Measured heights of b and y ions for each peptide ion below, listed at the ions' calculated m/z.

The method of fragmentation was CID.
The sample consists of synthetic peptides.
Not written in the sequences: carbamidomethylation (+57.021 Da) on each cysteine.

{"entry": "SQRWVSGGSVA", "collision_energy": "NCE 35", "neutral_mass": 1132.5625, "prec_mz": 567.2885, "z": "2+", "peak_list": [[189.12, 4.7, "y2+"], [216.10, 3.5, "b2+"], [276.16, 2.3, "y3+"], [329.18, 1.2, "b5++"], [333.18, 2.3, "y4+"], [372.20, 11.6, "b3+"], [372.69, 3.5, "b6++"], [390.20, 5.8, "y5+"], [401.20, 3.5, "b7++"], [429.71, 7.0, "b8++"], [459.74, 15.1, "y9++"], [473.23, 37.2, "b9++"], [477.23, 37.2, "y6+"], [522.76, 100.0, "b10++"], [523.77, 50.0, "y10++"], [558.28, 55.8, "b4+"], [576.30, 3.5, "y7+"], [657.35, 59.3, "b5+"], [744.38, 22.1, "b6+"], [762.38, 10.5, "y8+"], [801.40, 9.3, "b7+"], [858.42, 11.6, "b8+"], [918.48, 10.5, "y9+"], [945.45, 31.4, "b9+"]]}

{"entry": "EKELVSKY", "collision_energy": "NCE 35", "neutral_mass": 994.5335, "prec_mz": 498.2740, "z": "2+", "peak_list": [[182.08, 53.2, "y1+"], [258.14, 3.8, "b2+"], [310.18, 7.6, "y2+"], [343.69, 2.5, "b6++"], [369.71, 1.3, "y6++"], [387.19, 5.1, "b3+"], [397.21, 27.9, "y3+"], [407.74, 100.0, "b7++"], [433.75, 11.4, "y7++"], [599.34, 7.6, "b5+"], [609.36, 12.7, "y5+"], [686.37, 1.3, "b6+"], [738.40, 20.3, "y6+"], [814.47, 34.2, "b7+"]]}

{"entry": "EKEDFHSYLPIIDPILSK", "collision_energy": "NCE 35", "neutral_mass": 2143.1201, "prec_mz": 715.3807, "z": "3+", "peak_list": [[234.14, 1.0, "y2+"], [347.23, 2.0, "y3+"], [387.19, 1.0, "b3+"], [460.31, 1.0, "y4+"], [498.31, 62.0, "y9++"], [502.21, 7.0, "b4+"], [518.72, 4.0, "b8++"], [554.85, 13.0, "y10++"], [557.37, 52.0, "y5+"], [575.26, 23.0, "b9++"], [623.79, 5.0, "b10++"], [649.28, 3.0, "b5+"], [672.39, 26.0, "y6+"], [679.90, 2.0, "y12++"], [680.33, 17.0, "b11++"], [736.87, 8.0, "b12++"], [748.43, 2.0, "y13++"], [785.48, 54.0, "y7+"], [786.34, 25.0, "b6+"], [794.39, 18.0, "b13++"], [821.96, 11.0, "y14++"], [873.37, 1.0, "b7+"], [879.48, 3.0, "y15++"], [898.56, 11.0, "y8+"], [899.46, 6.0, "b15++"], [944.00, 5.0, "y16++"], [956.00, 1.0, "b16++"], [995.61, 100.0, "y9+"], [999.51, 2.0, "b17++"], [1036.44, 4.0, "b8+"], [1108.70, 4.0, "y10+"], [1149.52, 28.0, "b9+"], [1271.76, 2.0, "y11+"], [1358.79, 1.0, "y12+"], [1359.66, 1.0, "b11+"]]}

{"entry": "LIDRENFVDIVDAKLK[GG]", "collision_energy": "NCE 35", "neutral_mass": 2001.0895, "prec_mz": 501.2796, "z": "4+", "peak_list": [[187.62, 1.0, "y2++"], [227.18, 10.0, "b2+"], [230.14, 2.0, "y5+++"], [261.16, 9.0, "y1+"], [287.19, 9.0, "y4++"], [342.20, 1.0, "b3+"], [344.70, 12.0, "y5++"], [371.20, 3.0, "b6++"], [372.22, 10.0, "y9+++"], [374.24, 10.0, "y2+"], [394.24, 22.0, "y6++"], [421.24, 3.0, "y10+++"], [444.73, 19.0, "b7++"], [450.78, 4.0, "y7++"], [459.26, 3.0, "y11+++"], [508.29, 7.0, "y8++"], [543.63, 7.0, "b14+++"], [551.78, 59.0, "b9++"], [557.83, 21.0, "y9++"], [573.37, 21.0, "y4+"], [592.65, 89.0, "y14+++"], [608.32, 72.0, "b10++"], [627.35, 2.0, "b5+"], [630.34, 100.0, "y15+++"], [657.86, 4.0, "b11++"], [688.40, 85.0, "y5+"], [715.37, 10.0, "b12++"], [741.39, 4.0, "b6+"], [787.47, 23.0, "y6+"], [814.94, 1.0, "b14++"], [871.48, 1.0, "b15++"], [888.46, 12.0, "b7+"], [987.53, 2.0, "b8+"], [1015.58, 1.0, "y8+"], [1102.55, 8.0, "b9+"]]}

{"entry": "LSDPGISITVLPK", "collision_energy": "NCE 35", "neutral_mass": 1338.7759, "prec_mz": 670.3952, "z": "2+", "peak_list": [[244.17, 12.0, "y2+"], [316.15, 12.0, "b3+"], [357.25, 12.0, "y3+"], [413.20, 1.0, "b4+"], [456.32, 4.0, "y4+"], [470.22, 5.0, "b5+"], [512.82, 100.0, "y10++"], [557.37, 15.0, "y5+"], [570.34, 59.0, "y11++"], [583.31, 37.0, "b6+"], [613.85, 2.0, "y12++"], [757.48, 70.0, "y7+"], [783.42, 8.0, "b8+"], [870.57, 7.0, "y8+"], [884.47, 3.0, "b9+"], [927.59, 9.0, "y9+"], [983.54, 10.0, "b10+"], [1024.64, 64.0, "y10+"], [1096.62, 14.0, "b11+"], [1139.67, 12.0, "y11+"], [1226.70, 3.0, "y12+"]]}

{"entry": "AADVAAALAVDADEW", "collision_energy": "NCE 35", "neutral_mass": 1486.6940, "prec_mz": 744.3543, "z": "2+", "peak_list": [[334.14, 2.0, "y2+"], [357.18, 2.0, "b4+"], [428.21, 4.0, "b5+"], [449.17, 3.0, "y3+"], [499.25, 11.0, "b6+"], [520.20, 5.0, "y4+"], [570.29, 28.0, "b7+"], [635.23, 59.0, "y5+"], [683.37, 94.0, "b8+"], [734.30, 16.0, "y6+"], [754.41, 19.0, "b9+"], [805.34, 100.0, "y7+"], [853.48, 75.0, "b10+"], [918.42, 37.0, "y8+"], [968.50, 9.0, "b11+"], [989.46, 18.0, "y9+"], [1039.54, 7.0, "b12+"], [1060.49, 8.0, "y10+"], [1131.53, 6.0, "y11+"], [1154.57, 4.0, "b13+"], [1283.61, 20.0, "b14+"]]}

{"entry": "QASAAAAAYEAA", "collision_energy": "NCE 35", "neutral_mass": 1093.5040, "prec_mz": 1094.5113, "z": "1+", "peak_list": [[500.25, 3.0, "b6+"], [571.28, 8.0, "b7+"], [595.27, 3.0, "y6+"], [642.32, 12.0, "b8+"], [666.31, 2.0, "y7+"], [805.38, 37.0, "b9+"], [895.42, 2.0, "y10+"], [934.43, 84.0, "b10+"], [1005.46, 100.0, "b11+"]]}

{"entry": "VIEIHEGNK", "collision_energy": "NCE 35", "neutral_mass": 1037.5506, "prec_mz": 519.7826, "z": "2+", "peak_list": [[213.16, 19.0, "b2+"], [292.64, 1.0, "y5++"], [318.18, 7.0, "y3+"], [342.20, 16.0, "b3+"], [349.19, 2.0, "y6++"], [413.71, 26.0, "y7++"], [447.22, 14.0, "y4+"], [455.29, 4.0, "b4+"], [470.25, 25.0, "y8++"], [584.28, 35.0, "y5+"], [592.35, 9.0, "b5+"], [697.36, 33.0, "y6+"], [721.39, 8.0, "b6+"], [778.41, 2.0, "b7+"], [826.41, 100.0, "y7+"], [892.45, 5.0, "b8+"], [939.49, 4.0, "y8+"]]}